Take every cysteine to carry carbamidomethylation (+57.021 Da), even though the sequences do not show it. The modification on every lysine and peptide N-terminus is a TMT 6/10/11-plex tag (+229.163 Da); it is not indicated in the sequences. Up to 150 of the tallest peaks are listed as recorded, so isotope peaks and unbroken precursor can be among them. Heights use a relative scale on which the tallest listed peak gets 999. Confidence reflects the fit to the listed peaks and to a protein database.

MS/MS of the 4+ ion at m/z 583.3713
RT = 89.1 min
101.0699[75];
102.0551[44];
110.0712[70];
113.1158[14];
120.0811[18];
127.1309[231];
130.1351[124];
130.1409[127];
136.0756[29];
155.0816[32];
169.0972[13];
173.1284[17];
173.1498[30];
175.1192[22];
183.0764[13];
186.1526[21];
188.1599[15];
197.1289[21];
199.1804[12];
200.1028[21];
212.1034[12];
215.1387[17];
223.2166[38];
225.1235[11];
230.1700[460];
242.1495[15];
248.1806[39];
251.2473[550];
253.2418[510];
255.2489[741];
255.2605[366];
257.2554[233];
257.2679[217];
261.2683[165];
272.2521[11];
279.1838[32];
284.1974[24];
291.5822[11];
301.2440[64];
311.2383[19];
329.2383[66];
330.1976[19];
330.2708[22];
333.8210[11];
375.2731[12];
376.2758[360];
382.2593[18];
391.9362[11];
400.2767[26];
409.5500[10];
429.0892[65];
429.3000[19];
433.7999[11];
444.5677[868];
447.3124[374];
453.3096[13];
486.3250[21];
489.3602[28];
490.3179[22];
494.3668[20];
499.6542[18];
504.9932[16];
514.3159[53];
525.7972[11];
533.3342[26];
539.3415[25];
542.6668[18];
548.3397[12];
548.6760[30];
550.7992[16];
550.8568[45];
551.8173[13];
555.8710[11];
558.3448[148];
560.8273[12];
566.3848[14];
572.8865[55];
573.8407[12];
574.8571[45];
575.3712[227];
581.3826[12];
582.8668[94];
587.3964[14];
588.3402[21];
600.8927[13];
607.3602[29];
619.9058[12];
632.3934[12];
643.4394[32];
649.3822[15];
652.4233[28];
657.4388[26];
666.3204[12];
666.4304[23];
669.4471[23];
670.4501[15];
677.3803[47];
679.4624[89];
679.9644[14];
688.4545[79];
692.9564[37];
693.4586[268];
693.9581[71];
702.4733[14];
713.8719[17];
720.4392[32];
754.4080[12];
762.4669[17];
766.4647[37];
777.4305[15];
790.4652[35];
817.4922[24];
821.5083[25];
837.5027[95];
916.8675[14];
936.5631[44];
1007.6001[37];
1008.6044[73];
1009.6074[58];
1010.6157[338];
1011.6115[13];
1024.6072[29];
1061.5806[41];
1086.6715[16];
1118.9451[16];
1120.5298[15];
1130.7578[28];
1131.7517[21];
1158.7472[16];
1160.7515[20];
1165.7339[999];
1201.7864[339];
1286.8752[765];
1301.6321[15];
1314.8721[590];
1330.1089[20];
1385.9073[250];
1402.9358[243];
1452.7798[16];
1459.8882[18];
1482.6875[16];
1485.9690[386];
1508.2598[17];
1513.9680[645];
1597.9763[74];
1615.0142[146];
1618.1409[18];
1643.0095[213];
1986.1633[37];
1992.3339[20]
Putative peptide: KKAEGLAQELQAK
Estimated probability: 99%
Mods: only the fixed ones
Precursor error: +2.4 ppm
Matched intensity: 50%
Protein match: Myosin-9 (A0A3Q2DV74)
Protein positions: 1247-1259
Organism: Cyprinodon variegatus
Observed mass: 2329.456 Da
Stretches of unproven order: K1-E4
Peak labels: 376.28 (y1), 447.31 (y2), 575.37 (y3), 688.45 (y4), 817.49 (y5), 572.89 (b4 2+), 382.26 (b4 3+), 1201.79 (b5), 1314.87 (b6), 1385.91 (b7), 693.46 (b7 2+), 1513.97 (b8), 1643.01 (b9), 548.34 (b9 3+), 429.30 (y2-H2O), 558.34 (y3-NH3), 1286.88 (a6), 1485.97 (a8), 1615.01 (a9), 1165.73 (parent 2+), 242.15 (internal GLA), 101.07 (imm. Q), 102.06 (imm. E), 230.17 (whole tag), 127.13 (tag reporter), 130.14 (tag reporter), 130.14 (tag reporter), 693.96 (b7 2+ M+1)

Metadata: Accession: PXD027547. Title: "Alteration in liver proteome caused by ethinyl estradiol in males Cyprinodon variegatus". The sample under study is from Cyprinodon variegatus. Proteins were digested with trypsin. Measurements were performed with LTQ Orbitrap Elite as the instrument.